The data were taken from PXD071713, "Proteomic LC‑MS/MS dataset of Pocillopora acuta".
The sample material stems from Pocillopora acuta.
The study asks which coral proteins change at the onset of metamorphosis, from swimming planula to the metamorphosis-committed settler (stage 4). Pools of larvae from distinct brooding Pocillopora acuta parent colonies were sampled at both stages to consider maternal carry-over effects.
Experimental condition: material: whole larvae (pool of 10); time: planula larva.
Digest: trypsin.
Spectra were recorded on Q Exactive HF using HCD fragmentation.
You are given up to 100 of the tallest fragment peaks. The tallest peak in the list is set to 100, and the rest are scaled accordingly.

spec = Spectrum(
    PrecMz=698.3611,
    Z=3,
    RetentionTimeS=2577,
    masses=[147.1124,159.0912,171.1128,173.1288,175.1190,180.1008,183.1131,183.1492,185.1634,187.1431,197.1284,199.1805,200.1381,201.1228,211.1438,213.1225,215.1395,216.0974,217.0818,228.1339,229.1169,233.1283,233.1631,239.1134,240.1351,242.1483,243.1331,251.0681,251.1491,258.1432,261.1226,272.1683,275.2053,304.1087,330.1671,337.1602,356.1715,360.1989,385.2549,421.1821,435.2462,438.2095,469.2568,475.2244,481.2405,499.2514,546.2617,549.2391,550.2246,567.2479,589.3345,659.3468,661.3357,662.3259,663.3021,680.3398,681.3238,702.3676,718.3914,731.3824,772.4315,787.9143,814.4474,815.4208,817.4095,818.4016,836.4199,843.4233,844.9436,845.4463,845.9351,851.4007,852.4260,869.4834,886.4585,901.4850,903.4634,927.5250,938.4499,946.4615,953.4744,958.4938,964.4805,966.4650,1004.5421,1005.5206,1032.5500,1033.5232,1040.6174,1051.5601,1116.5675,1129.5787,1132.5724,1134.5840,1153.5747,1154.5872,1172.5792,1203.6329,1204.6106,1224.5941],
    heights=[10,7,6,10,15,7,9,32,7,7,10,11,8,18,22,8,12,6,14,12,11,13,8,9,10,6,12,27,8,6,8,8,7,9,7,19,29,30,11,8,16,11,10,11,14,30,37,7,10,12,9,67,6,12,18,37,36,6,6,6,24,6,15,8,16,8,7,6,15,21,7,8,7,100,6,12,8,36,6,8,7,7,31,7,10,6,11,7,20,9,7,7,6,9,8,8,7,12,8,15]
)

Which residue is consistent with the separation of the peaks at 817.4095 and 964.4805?
Observed 147.0710, residue mass 147.0684, matched to phenylalanine (F).

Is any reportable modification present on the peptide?
No.

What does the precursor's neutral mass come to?
From (m/z − 1.00728) × 3 we get 2092.061 Da.

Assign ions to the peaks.
175.1190  y1
330.1671  TDL internal
360.1989  y3
435.2462  y8++
475.2244  y4
546.2617  y5
659.3468  y6
661.3357  b11++
772.4315  y7
817.4095  b7
869.4834  y8
946.4615  b8-H2O
964.4805  b8
1032.5500  y9
1224.5941  b10

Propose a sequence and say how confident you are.
IKTDLMDFPYPIIADQGR, very strong